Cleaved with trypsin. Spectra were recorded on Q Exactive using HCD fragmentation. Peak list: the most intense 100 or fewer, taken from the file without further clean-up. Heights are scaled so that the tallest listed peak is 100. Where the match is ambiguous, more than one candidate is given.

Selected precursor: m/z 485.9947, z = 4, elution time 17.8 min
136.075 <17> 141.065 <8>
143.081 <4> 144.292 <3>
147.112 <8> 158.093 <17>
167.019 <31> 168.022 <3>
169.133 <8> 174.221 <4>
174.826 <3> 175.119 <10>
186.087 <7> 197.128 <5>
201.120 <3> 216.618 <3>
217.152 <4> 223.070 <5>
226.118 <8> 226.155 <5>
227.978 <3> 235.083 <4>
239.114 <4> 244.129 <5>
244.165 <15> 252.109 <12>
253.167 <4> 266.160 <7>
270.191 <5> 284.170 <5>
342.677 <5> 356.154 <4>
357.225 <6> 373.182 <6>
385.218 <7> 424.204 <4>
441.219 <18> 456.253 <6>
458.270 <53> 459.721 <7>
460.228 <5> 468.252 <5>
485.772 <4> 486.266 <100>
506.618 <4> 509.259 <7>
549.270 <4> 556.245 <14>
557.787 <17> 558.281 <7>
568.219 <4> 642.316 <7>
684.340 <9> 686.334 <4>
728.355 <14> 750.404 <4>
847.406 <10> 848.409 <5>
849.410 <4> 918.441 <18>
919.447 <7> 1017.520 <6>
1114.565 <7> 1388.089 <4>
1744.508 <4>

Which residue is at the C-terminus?
R = arginine.

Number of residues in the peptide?
Number of residues: 18.

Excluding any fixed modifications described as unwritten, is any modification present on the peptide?
Nope.

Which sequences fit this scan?
NAAADKAGQPVAYKDHER (confident, 99%)

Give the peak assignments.
918.441 is y7+, 441.219 is y3+, 136.075 is Imm-Y, 557.787 is y9++, 158.093 is a2+, 556.245 is y4+, 175.119 is y1+, 847.406 is y6+, 684.340 is y5+, 642.316 is b7+, 919.447 is y7+ isotope, 459.721 is y7++, 186.087 is b2+, 509.259 is y8++, 1114.565 is y9+, 385.218 is int KAGQ, 1017.520 is y8+, 848.409 is y6+ isotope, 342.677 is y5++, 424.204 is y6++, 239.114 is b3-H2O+, 849.410 is y6+ 2nd isotope, 549.270 is y9-NH3++